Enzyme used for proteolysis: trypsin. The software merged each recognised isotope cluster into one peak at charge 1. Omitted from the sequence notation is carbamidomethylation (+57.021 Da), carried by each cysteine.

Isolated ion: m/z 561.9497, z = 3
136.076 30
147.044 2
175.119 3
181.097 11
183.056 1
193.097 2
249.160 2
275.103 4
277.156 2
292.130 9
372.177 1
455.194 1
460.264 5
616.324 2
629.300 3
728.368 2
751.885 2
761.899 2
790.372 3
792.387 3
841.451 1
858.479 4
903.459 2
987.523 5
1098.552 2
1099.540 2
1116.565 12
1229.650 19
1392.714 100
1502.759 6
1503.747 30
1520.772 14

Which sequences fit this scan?
1. YQYLEELVADRER, high, 99%

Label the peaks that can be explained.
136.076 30 imm Y
147.044 2 unassigned
175.119 3 y1
181.097 11 unassigned
183.056 1 unassigned
193.097 2 unassigned
249.160 2 int YL-28
275.103 4 b2-17
277.156 2 int YL
292.130 9 b2
372.177 1 int LEE
455.194 1 b3
460.264 5 y3
616.324 2 unassigned
629.300 3 y5-17
728.368 2 y6-17
751.885 2 y12-18^2+
761.899 2 unassigned
790.372 3 unassigned
792.387 3 unassigned
841.451 1 y7-17
858.479 4 y7
903.459 2 unassigned
987.523 5 y8
1098.552 2 y9-18
1099.540 2 y9-17
1116.565 12 y9
1229.650 19 y10
1392.714 100 y11
1502.759 6 y12-18
1503.747 30 y12-17
1520.772 14 y12

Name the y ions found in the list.
y1, y3, y7, y8, y9, y10, y11 and y12.